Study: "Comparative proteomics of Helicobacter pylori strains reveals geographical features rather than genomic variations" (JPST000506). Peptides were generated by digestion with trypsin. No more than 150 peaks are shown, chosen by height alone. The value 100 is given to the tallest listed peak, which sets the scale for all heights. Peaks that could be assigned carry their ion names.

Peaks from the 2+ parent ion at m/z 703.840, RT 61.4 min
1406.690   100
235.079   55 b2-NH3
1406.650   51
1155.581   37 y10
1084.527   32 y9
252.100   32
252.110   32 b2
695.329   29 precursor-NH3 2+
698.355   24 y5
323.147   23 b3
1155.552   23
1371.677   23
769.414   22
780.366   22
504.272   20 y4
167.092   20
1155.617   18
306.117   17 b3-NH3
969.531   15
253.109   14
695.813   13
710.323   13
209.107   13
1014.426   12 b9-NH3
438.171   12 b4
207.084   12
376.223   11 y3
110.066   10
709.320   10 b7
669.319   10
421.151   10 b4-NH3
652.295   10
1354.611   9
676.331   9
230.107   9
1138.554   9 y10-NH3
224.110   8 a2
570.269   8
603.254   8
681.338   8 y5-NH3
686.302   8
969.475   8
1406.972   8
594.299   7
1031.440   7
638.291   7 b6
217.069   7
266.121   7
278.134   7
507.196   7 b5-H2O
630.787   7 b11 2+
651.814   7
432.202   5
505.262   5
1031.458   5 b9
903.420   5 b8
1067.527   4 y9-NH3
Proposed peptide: NHADSLAH[Carbamidomethyl]QTQK
Match confidence: 90%
Other candidates: nothing close
Formula: C57H91N21O21
Theoretical neutral mass: 1405.6698 Da
Explained intensity: 42%
Bonds covered: 8 of 11
Source protein: Chaperone protein DnaK (dnaK, P55994)
Residues: 531-542
Species: Helicobacter pylori
Residues the ladder does not order: N1-H2, S5-L6, T10-Q11